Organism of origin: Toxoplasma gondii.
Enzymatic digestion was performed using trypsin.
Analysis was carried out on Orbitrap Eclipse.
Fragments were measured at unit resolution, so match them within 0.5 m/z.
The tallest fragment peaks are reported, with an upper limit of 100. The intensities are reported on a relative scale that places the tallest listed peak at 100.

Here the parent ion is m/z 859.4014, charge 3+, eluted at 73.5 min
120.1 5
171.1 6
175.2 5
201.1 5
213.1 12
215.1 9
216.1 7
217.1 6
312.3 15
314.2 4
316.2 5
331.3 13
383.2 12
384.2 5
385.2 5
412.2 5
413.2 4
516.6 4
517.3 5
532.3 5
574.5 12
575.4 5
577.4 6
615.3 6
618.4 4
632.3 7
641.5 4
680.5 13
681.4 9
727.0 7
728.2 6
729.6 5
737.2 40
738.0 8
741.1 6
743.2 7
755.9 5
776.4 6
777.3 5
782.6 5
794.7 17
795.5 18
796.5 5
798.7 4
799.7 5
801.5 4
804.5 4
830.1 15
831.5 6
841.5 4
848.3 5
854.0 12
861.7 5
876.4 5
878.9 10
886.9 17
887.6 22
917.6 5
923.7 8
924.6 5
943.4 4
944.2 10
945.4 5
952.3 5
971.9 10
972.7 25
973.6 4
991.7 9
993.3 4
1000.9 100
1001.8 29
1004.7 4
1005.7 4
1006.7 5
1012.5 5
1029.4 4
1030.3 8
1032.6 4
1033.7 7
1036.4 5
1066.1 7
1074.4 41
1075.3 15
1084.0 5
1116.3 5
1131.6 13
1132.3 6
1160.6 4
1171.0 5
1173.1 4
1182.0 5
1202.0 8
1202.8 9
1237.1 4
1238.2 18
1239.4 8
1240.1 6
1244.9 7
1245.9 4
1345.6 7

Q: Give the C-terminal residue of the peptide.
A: The residue is arginine (R).

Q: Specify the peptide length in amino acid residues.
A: Peptide length = 24 residues.

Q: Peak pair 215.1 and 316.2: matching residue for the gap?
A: The gap equals 101.1 and corresponds to threonine (T), which has a residue mass of 101.0.

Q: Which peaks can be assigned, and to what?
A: 175.2: y1 | 331.3: y2 | 632.3: y5 | 1032.6: y9 | 574.5: y10++ | 680.5: y12++ | 737.2: y13++ | 794.7: y14++ | 830.1: y15++ | 886.9: y16++ | 971.9: y18++ | 1000.9: y19++ | 1074.4: y20++ | 215.1: b2 | 316.2: b3 | 804.5: b8 | 1202.0: b23++ | 314.2: y2-NH3 | 615.3: y5-NH3 | 412.2: b4-H2O | 120.1: immonium F

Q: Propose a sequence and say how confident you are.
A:
- VDTNFGGLNADLPDDASLEGEDRR - 99%

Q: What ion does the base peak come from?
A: It is y19++ at m/z 1000.9: the last 19 residues (GGLNADLPDDASLEGEDRR), charge 2+.